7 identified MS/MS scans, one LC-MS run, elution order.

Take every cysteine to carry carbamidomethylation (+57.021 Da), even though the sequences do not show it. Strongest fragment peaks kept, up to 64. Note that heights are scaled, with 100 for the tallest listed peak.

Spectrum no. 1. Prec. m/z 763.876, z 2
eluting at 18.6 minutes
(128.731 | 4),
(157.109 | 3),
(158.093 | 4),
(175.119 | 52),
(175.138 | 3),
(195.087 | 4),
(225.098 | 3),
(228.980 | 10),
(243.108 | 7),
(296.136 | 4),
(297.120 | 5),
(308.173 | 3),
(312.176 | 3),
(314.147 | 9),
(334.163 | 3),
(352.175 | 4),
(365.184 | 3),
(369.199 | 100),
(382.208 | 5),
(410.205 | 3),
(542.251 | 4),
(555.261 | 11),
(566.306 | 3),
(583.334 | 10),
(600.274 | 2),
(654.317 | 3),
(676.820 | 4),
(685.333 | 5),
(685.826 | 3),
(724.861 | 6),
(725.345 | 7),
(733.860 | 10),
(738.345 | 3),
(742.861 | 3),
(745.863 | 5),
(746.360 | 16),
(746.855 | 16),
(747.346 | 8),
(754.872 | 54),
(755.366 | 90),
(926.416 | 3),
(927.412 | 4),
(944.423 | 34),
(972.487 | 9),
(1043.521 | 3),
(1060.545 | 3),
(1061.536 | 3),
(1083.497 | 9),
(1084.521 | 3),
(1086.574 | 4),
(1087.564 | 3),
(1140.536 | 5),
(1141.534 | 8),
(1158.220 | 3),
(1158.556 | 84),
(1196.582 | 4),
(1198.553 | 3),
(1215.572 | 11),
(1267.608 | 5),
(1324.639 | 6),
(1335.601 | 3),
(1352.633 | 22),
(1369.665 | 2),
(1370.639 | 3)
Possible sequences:
1. QNAIRPYEADGHR (almost certain)
Assignments:
* 369.199 = y3
* 755.366 = prec-NH3++
* 1158.556 = b10
* 754.872 = prec-H2O++
* 175.119 = y1
* 944.423 = y8
* 1352.633 = b12
* 1215.572 = b11
* 555.261 = y5
* 583.334 = b5
* 972.487 = b8
* 314.147 = b3
* 1083.497 = y9-NH3
* 1141.534 = b10-NH3
* 243.108 = b2
* 1324.639 = a12
* 297.120 = b3-NH3
* 1140.536 = b10-H2O
* 1267.608 = y11-NH3
* 158.093 = y1-NH3
* 1196.582 = y10-NH3
* 676.820 = b12++
* 195.087 = internal GH
* 352.175 = y3-NH3
* 542.251 = y9-NH3++
* 296.136 = b3-H2O
* 566.306 = b5-NH3
* 1335.601 = b12-NH3
* 312.176 = y2
* 157.109 = y1-H2O
* 926.416 = y8-H2O
* 410.205 = b4-NH3
* 225.098 = b2-H2O
* 1198.553 = b11-NH3
* 1043.521 = b9

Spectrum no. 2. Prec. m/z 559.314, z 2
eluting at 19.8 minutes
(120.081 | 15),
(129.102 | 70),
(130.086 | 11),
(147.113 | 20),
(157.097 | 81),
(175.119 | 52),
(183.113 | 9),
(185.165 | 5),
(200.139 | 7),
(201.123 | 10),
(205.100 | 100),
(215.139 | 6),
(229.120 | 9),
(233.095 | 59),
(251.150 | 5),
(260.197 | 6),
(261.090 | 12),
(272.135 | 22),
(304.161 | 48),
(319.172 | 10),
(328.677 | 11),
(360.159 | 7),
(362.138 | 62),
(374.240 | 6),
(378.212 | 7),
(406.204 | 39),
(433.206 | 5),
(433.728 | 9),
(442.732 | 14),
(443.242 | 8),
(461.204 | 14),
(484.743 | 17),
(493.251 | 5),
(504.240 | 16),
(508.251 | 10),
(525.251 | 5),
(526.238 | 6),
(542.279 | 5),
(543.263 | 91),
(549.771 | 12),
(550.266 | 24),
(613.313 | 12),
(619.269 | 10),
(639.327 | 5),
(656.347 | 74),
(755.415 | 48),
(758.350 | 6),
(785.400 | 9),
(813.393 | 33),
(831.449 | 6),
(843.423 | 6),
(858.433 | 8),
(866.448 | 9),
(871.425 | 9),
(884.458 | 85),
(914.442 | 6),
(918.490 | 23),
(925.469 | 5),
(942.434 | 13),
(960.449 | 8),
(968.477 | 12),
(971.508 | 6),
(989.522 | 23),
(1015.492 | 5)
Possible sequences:
1. KASTENLNLK (highly likely)
Assignments:
* 129.102 = y1-H2O
* 918.490 = y8
* 989.522 = y9
* 147.113 = y1
* 130.086 = y1-NH3
* 183.113 = b2-NH3
* 858.433 = b8
* 200.139 = b2
* 971.508 = b9
* 260.197 = y2
* 374.240 = y3
Apparently also in the isolation window: TMEVIHSGSR (2+), giving y1 175.119, b2 233.095, y3 319.172, b3 362.138, y4 406.204, b4 461.204, y5 543.263, y6 656.347, y7 755.415, y8 884.458, b9 942.434

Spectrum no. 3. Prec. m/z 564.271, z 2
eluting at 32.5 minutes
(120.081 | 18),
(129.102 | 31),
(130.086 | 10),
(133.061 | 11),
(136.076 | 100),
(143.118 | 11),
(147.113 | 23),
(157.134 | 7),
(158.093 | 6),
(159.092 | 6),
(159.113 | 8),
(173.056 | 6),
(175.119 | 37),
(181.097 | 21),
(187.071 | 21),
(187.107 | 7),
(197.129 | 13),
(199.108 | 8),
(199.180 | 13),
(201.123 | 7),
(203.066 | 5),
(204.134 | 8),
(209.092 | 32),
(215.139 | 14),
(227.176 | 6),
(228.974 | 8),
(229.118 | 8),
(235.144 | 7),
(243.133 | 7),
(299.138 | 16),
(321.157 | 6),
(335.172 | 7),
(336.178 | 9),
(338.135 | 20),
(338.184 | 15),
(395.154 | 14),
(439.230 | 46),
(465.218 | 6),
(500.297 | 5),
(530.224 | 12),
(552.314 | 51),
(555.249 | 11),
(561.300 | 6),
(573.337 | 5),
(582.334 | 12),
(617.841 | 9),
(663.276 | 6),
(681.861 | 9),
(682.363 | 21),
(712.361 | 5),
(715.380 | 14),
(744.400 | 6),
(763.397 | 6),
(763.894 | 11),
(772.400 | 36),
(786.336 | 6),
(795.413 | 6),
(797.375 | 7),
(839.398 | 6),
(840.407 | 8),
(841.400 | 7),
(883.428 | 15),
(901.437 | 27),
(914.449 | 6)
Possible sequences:
1. EPEGYITYR (almost certain)
Assignments:
* 136.076 = immonium Y
* 552.314 = y4
* 439.230 = y3
* 175.119 = y1
* 772.400 = y6
* 209.092 = b2-H2O
* 901.437 = y7
* 187.071 = internal EG
* 338.135 = b3-H2O
* 338.184 = y2
* 883.428 = y7-H2O
* 715.380 = y5
* 395.154 = b4-H2O
* 215.139 = internal IT
* 197.129 = internal IT-H2O
* 199.108 = a2
* 158.093 = y1-NH3
* 321.157 = y2-NH3

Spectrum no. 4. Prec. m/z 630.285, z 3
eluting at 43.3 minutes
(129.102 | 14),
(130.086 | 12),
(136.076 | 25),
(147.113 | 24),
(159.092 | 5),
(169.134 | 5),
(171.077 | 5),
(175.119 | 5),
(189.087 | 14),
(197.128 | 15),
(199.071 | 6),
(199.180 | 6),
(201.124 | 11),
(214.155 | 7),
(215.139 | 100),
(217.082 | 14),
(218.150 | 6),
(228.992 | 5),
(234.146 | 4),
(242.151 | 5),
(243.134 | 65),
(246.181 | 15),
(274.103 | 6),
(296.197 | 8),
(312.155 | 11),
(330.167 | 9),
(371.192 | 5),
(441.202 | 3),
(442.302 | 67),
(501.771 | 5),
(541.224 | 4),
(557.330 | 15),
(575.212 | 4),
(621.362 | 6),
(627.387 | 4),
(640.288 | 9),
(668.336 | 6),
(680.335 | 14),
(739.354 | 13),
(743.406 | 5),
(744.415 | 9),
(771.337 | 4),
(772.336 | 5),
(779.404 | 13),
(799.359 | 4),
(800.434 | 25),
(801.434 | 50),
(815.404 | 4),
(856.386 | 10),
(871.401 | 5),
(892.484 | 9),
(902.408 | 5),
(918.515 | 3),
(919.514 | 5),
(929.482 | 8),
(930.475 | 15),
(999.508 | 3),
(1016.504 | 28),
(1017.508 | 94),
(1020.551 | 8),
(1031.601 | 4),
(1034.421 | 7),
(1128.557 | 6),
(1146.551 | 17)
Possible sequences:
1. M(ox)GHAGAVVYMGMGTFESK (highly likely)
Assignments:
* 136.076 = immonium Y
* 147.113 = y1
* 129.102 = y1-H2O
* 739.354 = b8
* 130.086 = y1-NH3
* 856.386 = y8
* 640.288 = b7
* 668.336 = y6
* 902.408 = b9
* 871.401 = y17++
* 234.146 = y2
* 541.224 = b6
* 799.359 = y7

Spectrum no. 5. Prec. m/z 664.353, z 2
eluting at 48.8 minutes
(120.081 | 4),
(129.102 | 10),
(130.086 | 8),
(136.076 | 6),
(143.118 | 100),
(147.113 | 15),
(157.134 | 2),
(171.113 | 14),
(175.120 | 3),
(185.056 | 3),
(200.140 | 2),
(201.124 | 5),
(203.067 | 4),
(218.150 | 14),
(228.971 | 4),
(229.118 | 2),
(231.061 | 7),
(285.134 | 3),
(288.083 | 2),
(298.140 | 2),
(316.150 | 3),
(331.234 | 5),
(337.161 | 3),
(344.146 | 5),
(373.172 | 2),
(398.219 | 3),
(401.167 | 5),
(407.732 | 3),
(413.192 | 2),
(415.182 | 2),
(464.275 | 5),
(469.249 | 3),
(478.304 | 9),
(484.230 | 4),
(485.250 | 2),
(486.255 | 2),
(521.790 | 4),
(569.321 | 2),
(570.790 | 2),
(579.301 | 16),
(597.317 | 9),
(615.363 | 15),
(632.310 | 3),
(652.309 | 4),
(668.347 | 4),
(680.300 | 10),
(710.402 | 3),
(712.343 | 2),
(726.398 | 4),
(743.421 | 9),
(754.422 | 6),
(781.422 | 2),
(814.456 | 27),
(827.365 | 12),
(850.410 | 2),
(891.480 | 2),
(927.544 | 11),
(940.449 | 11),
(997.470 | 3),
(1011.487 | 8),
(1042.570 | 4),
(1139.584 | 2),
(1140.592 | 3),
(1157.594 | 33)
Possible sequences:
1. GIDDIAQHFLAK (almost certain)
Assignments:
* 143.118 = a2
* 1157.594 = y10
* 814.456 = y7
* 579.301 = y10++
* 147.113 = y1
* 615.363 = y5
* 218.150 = y2
* 171.113 = b2
* 927.544 = y8
* 129.102 = y1-H2O
* 743.421 = y6
* 478.304 = y4
* 130.086 = y1-NH3
* 231.061 = internal DD
* 201.124 = y2-NH3
* 464.275 = y8++
* 401.167 = b4
* 344.146 = internal IDD
* 331.234 = y3
* 521.790 = y9++
* 1042.570 = y9
* 484.230 = internal AQHF
* 726.398 = y6-NH3
* 120.081 = immonium F
* 203.067 = internal DD-CO
* 285.134 = internal HF
* 337.161 = internal AQH
* 997.470 = b9
* 407.732 = y7++
* 398.219 = internal HFL
* 415.182 = internal DDIA
* 1139.584 = y10-H2O
* 200.140 = y2-H2O
* 229.118 = internal ID
* 850.410 = b8
* 413.192 = internal QHF
* 570.790 = y10-NH3++
* 373.172 = a4

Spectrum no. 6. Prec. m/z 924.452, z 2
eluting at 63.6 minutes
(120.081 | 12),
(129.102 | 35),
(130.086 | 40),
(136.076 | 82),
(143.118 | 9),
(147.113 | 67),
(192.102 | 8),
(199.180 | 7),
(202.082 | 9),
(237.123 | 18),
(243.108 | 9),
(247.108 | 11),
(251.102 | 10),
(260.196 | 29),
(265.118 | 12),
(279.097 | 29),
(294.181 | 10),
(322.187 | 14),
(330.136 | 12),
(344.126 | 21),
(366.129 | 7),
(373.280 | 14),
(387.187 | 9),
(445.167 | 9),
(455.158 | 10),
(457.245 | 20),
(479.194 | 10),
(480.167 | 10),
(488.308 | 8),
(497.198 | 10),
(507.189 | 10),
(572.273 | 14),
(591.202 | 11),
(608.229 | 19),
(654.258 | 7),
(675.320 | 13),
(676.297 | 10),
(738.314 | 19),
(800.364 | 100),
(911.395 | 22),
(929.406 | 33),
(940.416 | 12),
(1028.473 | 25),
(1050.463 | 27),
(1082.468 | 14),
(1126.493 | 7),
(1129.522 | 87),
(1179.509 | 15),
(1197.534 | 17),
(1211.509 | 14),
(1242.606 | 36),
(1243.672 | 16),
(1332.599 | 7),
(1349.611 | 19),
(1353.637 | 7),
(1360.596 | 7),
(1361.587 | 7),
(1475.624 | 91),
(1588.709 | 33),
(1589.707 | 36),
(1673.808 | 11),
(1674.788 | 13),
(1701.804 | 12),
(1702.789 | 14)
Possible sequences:
1. YTEGAFRDWAYDLIK (almost certain)
Assignments:
* 1475.624 = b12
* 136.076 = immonium Y
* 147.113 = y1
* 130.086 = y1-NH3
* 1589.707 = b13 13C
* 129.102 = y1-H2O
* 1588.709 = b13
* 260.196 = y2
* 738.314 = b12++
* 237.123 = a2
* 1197.534 = b10
* 373.280 = y3
* 265.118 = b2
* 120.081 = immonium F
* 940.416 = b8
* 1701.804 = b14
* 247.108 = b2-H2O
* 488.308 = y4
* 1360.596 = b11
* 1332.599 = a11
* 1126.493 = b9
Apparently also in the isolation window: YDSNQITVEPMDYFK (2+), giving b2 279.097, y2 294.181, b3 366.129, y3 457.245, y4 572.273, b5 608.229, y6 800.364, y7 929.406, y8 1028.473, y9 1129.522, y10 1242.606

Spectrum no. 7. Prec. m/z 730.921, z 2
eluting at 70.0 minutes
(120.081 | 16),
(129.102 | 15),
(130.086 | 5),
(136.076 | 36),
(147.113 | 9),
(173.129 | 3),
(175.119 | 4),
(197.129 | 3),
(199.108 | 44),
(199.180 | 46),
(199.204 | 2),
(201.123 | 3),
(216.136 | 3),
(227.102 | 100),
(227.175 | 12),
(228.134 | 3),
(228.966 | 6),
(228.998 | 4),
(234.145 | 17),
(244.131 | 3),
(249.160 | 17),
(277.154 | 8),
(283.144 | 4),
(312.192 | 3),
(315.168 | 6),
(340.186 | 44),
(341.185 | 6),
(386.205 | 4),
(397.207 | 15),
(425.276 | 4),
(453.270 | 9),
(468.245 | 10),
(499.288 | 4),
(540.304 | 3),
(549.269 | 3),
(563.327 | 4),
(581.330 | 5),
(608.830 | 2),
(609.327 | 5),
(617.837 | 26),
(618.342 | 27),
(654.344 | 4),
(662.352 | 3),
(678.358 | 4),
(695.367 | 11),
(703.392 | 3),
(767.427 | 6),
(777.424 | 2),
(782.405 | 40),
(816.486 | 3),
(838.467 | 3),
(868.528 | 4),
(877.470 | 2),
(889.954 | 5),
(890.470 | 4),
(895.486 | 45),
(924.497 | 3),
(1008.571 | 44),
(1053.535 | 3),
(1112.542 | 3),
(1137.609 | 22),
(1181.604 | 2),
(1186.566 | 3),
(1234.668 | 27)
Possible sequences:
1. LIPEILSNLAYSK (almost certain)
Assignments:
* 227.102 = internal PE
* 199.180 = a2
* 895.486 = y8
* 199.108 = internal PE-CO
* 1008.571 = y9
* 340.186 = internal IPE
* 782.405 = y7
* 136.076 = immonium Y
* 618.342 = y11++ 13C
* 1234.668 = y11
* 617.837 = y11++
* 1137.609 = y10
* 234.145 = y2
* 129.102 = y1-H2O
* 397.207 = y3
* 227.175 = b2
* 695.367 = y6
* 468.245 = y4
* 453.270 = b4
* 147.113 = y1
* 315.168 = internal LSN
* 609.327 = y11-NH3++
* 581.330 = y5
* 130.086 = y1-NH3
* 654.344 = internal PEILSN
* 386.205 = internal SNLA
* 425.276 = a4
* 201.123 = internal LS
* 228.134 = internal NL
* 216.136 = y2-H2O
* 540.304 = internal PEILS
* 173.129 = internal LS-CO
* 608.830 = y11-H2O++
* 877.470 = y8-H2O

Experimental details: Experimental condition: organism: Metallosphaera javensis and Candidatus Micrarchaeota ARM-1; material: whole cells; treatment: co-culture with symbiont ARM-1. The proteins had been digested by trypsin. Precursors were fragmented using HCD; instrument: Orbitrap Exploris 480.